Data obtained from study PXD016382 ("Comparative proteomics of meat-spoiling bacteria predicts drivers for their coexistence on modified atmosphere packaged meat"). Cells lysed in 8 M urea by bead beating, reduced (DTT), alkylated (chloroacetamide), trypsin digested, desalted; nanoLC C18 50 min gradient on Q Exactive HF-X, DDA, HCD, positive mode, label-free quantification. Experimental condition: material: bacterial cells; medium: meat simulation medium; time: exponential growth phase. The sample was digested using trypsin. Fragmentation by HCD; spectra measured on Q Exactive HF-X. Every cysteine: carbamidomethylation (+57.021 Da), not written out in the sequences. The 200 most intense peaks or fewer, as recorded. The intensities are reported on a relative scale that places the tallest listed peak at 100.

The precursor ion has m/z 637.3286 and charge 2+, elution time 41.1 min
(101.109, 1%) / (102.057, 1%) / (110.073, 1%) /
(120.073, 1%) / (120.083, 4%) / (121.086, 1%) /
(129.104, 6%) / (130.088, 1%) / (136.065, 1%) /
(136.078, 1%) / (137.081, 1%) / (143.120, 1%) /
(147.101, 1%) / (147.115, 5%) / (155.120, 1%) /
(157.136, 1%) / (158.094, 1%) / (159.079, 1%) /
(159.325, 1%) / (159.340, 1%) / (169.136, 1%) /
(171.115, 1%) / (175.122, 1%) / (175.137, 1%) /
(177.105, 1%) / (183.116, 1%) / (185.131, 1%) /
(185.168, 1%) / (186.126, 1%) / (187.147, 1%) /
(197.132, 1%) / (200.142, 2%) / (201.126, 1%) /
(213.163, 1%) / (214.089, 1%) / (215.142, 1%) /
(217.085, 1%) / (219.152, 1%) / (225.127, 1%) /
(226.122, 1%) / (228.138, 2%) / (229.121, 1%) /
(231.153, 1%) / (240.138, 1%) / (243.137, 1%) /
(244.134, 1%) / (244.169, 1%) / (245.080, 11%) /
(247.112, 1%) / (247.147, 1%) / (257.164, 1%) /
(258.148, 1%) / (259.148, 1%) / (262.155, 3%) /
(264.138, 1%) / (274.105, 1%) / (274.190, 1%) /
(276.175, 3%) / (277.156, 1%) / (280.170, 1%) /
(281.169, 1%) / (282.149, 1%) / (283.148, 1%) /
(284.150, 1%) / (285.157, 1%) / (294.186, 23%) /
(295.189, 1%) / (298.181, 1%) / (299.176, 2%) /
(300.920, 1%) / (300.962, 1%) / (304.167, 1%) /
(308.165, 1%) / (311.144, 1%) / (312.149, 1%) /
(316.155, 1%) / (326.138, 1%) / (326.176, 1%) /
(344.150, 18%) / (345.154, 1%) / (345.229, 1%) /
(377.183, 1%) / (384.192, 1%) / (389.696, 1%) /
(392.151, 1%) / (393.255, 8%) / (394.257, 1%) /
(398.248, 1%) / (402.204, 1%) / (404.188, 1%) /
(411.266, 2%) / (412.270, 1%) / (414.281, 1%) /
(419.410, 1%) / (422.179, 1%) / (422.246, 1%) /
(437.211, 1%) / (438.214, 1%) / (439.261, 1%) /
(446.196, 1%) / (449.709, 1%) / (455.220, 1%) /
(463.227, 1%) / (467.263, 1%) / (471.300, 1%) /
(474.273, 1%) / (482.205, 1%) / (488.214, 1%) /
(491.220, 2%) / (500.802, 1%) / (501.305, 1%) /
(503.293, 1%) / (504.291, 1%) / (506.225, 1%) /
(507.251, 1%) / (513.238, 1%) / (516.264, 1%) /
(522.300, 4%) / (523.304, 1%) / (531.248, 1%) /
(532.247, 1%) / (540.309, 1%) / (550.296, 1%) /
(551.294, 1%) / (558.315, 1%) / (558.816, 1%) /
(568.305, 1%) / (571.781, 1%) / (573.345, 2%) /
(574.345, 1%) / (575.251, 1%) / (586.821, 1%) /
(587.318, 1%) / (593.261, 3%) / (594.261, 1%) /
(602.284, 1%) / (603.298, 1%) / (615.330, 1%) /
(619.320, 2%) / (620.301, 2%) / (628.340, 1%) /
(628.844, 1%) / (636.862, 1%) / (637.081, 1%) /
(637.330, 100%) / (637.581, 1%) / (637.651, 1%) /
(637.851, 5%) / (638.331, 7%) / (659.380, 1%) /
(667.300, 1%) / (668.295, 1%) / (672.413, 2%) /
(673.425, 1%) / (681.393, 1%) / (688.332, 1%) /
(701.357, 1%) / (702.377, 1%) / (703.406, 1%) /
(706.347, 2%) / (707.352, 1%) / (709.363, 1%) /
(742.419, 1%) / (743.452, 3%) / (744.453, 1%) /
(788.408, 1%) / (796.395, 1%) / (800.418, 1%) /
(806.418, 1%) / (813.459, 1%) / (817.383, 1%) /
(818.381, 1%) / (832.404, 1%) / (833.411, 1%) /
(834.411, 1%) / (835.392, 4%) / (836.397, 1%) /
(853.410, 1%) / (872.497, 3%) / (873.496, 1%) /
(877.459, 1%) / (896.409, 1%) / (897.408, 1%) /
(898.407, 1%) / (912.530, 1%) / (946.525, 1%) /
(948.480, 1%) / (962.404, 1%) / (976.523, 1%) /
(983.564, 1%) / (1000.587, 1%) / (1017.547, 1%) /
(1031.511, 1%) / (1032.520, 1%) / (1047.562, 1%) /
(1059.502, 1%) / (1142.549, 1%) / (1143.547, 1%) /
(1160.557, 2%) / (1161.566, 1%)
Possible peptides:
1. IET[Dehydrated]IEISEDSR	0.40
Matched peaks: y1 175.12, y2 262.16, y3 377.18, y4 506.23, y5 593.26, y6 706.35, y7 835.39, y8 948.48, y9 1031.51, y9 2+ 516.26, y10 1160.56, b2 243.14, b3 326.18, b4 439.26, b5 568.31, b6 681.39, y1-NH3 158.09, y4-H2O 488.21, y5-H2O 575.25, y6-H2O 688.33, y7-H2O 817.38, y9-H2O 2+ 507.25, y10-H2O 1142.55, y10-H2O 2+ 571.78, b2-H2O 225.13, b3-H2O 308.17, b5-H2O 550.30, a2 215.14, a3 298.18, a4 411.27, a5 540.31, prec 2+ 637.33, imm E 102.06, a4 isotope 412.27, y5 isotope 594.26, y6 isotope 707.35, y7-H2O isotope 818.38, y7 isotope 836.40, y9 isotope 1032.52, y10-H2O isotope 1143.55, y10 isotope 1161.57